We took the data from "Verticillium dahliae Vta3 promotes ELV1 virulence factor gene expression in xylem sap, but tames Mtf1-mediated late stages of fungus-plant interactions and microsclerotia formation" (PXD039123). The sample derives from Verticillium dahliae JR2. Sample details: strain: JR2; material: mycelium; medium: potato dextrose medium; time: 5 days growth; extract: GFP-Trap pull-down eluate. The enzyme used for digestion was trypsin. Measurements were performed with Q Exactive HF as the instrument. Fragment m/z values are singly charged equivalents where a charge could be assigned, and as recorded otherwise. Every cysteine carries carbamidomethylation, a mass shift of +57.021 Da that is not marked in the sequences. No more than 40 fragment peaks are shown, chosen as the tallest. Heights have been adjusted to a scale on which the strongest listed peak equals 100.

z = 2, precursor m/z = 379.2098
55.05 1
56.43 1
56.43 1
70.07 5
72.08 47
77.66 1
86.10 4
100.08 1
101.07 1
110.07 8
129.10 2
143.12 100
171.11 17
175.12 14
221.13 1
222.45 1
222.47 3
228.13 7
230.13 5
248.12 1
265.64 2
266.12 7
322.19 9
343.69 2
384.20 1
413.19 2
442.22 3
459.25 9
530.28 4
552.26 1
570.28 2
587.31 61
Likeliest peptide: AVGAHFR
Conf.: very high
Alternative assignments: nothing close
Chemical formula: C34H52N12O8 | Calculated monoisotopic mass: 756.4031 Da | Intensity explained: 89% | Bonds covered: 6 of 6 | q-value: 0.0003 | From protein: L-xylulose reductase (BJF96_g3324, A0A2J8C9H0) | Location: 140-146 | Residues whose order the peaks leave open: none
Matched peaks: 72.08 = immonium V; 110.07 = immonium H; 143.12 = a2; 171.11 = b2; 175.12 = y1; 228.13 = b3; 265.64 = y4 2+; 266.12 = internal GAH; 322.19 = y2; 343.69 = y6 2+; 442.22 = y3-NH3; 459.25 = y3; 530.28 = y4; 570.28 = y5-NH3; 587.31 = y5